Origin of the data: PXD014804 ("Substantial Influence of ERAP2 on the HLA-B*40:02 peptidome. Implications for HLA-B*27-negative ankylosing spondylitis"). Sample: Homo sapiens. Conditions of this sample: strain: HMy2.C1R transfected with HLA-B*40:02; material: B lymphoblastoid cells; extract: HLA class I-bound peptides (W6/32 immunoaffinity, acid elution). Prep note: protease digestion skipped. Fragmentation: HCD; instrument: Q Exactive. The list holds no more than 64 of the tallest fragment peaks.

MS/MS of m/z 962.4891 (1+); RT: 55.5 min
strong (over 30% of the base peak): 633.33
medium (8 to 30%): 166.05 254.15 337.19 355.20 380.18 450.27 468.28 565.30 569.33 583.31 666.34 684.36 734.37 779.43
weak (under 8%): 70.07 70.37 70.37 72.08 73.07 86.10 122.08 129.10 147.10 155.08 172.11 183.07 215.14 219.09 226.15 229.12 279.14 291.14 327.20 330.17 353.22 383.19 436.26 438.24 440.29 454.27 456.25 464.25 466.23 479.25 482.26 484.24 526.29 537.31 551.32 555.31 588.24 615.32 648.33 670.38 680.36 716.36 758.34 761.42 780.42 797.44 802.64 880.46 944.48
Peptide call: VETPGVTIM(ox)
Probability correct: 99%
Chemical formula: C41H71N9O15S; Share of listed intensity explained: 78%; Bond coverage: 6 of 8; Protein match: PAN2-PAN3 deadenylation complex catalytic subunit PAN2 (PAN2, Q504Q3); Residues: 194-202; Taxon: Homo sapiens
Peak annotations: 166.05 (y1) | 279.14 (y2) | 380.18 (y3) | 479.25 (y4) | 633.33 (y6) | 734.37 (y7) | 229.12 (b2) | 330.17 (b3) | 484.24 (b5) | 583.31 (b6) | 684.36 (b7) | 797.44 (b8) | 215.14 (y2-64) | 569.33 (y6-64) | 615.32 (y6-18) | 670.38 (y7-64) | 716.36 (y7-18) | 466.23 (b5-18) | 565.30 (b6-18) | 666.34 (b7-18) | 779.43 (b8-18) | 456.25 (a5) | 555.31 (a6) | 944.48 (precursor-18) | 155.08 (int. PG) | 254.15 (int. PGV) | 355.20 (int. TPGV) | 468.28 (int. PGVTI) | 70.07 (P immonium) | 72.08 (V immonium) | 86.10 (L/I immonium)